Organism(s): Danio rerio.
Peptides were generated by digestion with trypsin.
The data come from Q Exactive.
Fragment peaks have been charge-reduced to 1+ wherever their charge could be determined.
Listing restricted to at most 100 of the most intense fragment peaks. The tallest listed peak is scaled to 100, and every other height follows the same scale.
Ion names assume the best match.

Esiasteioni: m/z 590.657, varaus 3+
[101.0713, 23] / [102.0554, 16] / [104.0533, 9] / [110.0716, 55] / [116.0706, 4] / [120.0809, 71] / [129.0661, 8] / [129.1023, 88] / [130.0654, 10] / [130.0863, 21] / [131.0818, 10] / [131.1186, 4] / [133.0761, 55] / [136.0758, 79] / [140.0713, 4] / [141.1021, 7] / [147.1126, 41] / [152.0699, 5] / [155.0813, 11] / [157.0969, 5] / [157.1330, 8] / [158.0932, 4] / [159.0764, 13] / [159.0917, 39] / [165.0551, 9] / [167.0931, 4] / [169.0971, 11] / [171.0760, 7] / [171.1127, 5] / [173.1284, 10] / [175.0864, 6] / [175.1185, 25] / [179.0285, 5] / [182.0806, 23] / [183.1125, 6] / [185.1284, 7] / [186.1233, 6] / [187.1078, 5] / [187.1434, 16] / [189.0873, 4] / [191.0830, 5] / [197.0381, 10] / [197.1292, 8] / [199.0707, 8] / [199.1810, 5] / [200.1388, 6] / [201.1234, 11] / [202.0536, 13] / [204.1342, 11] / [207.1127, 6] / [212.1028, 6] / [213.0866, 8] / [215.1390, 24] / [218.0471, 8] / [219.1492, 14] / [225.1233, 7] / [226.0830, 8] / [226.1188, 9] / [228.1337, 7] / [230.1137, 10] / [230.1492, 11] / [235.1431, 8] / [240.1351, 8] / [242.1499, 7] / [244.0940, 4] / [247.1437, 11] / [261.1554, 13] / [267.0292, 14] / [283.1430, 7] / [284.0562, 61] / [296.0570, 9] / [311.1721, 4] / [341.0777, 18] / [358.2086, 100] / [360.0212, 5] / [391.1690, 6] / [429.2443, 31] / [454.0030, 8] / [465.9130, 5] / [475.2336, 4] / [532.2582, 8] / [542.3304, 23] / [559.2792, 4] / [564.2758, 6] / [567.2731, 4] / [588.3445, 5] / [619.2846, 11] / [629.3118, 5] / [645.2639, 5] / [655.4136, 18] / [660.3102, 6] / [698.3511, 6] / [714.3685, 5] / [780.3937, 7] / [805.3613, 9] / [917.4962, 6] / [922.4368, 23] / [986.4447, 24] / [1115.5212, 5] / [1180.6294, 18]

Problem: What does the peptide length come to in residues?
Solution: The peptide is 17 residues long.

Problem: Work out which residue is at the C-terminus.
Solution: Residue: lysine (K).

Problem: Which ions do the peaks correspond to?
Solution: immonium Q 101.0713 | immonium F 120.0809 | y1-H2O 129.1023 | y1-NH3 130.0863 | y3++ 131.0818 | y1 147.1126 | y2-H2O 186.1233 | y2-NH3 187.1078 | a2 187.1434 | b2-H2O 197.1292 | y2 204.1342 | internal-PGG 212.1028 | b2 215.1390 | internal-APG 226.1188 | y3 261.1554 | y4 358.2086 | y5 429.2443 | y6 542.3304 | internal-PGDFNN 645.2639 | y7 655.4136 | y14++ 714.3685

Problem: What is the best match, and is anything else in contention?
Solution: ITKPGDFNNQLLAPGGK (confidence 99%)

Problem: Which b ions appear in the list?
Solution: b2.

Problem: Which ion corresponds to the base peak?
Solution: Ion: y4. m/z: 358.2086. Corresponds to the last 4 residues (PGGK), charge 1+.

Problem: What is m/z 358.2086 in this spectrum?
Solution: Assignment for m/z 358.2086: y4, i.e. the last 4 residues (PGGK), charge 1+.

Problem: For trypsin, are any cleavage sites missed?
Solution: The peptide contains none.